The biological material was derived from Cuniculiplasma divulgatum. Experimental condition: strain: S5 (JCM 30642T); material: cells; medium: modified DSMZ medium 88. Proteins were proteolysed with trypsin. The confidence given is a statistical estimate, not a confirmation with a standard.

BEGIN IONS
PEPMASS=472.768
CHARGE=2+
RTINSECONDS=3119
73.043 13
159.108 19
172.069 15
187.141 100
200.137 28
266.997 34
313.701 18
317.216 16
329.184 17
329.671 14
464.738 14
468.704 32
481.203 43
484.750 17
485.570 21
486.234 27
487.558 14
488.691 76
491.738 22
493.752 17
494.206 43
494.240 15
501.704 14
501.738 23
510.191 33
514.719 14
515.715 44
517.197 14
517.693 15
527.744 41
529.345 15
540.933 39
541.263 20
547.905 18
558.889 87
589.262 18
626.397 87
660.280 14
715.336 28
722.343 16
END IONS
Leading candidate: GNFPQIIR, probability 90%
Modifications: none
Chemical formula: C43H69N13O11
Theoretical neutral mass: 943.5240 Da
Bond coverage: 3 of 7
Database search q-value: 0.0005
Peak labels:
- 172.069: b2
- 313.701: y5++
- 529.345: y4
- 626.397: y5